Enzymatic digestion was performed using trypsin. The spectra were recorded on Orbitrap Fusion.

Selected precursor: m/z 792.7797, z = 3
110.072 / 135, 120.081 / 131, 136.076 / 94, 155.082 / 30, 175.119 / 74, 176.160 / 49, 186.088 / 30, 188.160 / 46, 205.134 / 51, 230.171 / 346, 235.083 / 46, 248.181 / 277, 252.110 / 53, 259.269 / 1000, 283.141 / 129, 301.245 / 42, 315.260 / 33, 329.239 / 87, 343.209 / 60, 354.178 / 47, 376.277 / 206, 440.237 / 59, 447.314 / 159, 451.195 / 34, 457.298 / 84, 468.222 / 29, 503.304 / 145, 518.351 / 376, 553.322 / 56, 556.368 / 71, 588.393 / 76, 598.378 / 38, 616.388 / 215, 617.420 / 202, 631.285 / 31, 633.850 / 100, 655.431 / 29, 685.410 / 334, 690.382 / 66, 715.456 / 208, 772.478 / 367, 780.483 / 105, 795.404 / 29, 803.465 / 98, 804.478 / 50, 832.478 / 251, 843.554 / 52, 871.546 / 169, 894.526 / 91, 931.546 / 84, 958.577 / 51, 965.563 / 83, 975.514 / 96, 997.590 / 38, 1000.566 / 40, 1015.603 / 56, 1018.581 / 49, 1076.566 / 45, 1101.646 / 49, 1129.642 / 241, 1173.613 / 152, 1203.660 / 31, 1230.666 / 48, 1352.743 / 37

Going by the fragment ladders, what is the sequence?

Neutral precursor mass: 2375.317 Da, from m/z 792.7797 at charge 3+.

y series, read from the C-terminus, starting from water plus a proton (19.018):
y1 376.277: +357.259 = K(+229.16)
y2 447.314: +71.037 = A
y3 518.351: +71.037 = A
y4 617.420: +99.069 = V
y5 780.483: +163.063 = Y
y6 894.526: +114.043 = N
y7 965.563: +71.037 = A
Delta (MH+ - last y): 1410.76 = a gap, left open

From a start of one proton (1.007), the b ions read from the N-terminal end:
b1 329.239: +328.232 = V with the terminal +229.16
b3 503.304: +174.065 = a mass that would fit S + S
b4 616.388: +113.084 = L/I
b5 715.456: +99.068 = V
b6 772.478: +57.022 = G
b7 871.546: +99.068 = V
b8 958.577: +87.031 = S
b9 1015.603: +57.026 = G
b10 1129.642: +114.039 = N

Between the cleavages of b 1129.642 and y 965.563, by the precursor mass: 282.13 = a gap, left open

From these steps alone: (+229.16)-V<gap 174.065>LVGVSGN<gap 282.13>ANYVAAK(+229.16). Any L could be I.

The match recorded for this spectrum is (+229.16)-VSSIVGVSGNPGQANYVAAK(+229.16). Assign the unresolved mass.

174.065 = SS (calculated 174.064)
282.13 = PGQ (calculated 282.133)
Total: 2375.321 Da calculated, 2375.317 Da from the precursor.

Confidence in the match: 0.99
Peak labels: 376.277 (y1); 447.314 (y2); 518.351 (y3); 617.420 (y4); 780.483 (y5); 894.526 (y6); 965.563 (y7); 329.239 (b1); 503.304 (b3); 616.388 (b4); 715.456 (b5); 772.478 (b6); 871.546 (b7); 958.577 (b8); 1015.603 (b9); 1129.642 (b10); 1230.666 (y10-17); 598.378 (b4-18); 997.590 (b9-18); 301.245 (a1); 588.393 (a4); 843.554 (a7); 1101.646 (a10); 283.141 (internal PGQ); 354.178 (internal PGQA); 468.222 (internal PGQAN); 631.285 (internal PGQANY); 136.076 (imm(Y)); 230.171 (cleaved tag)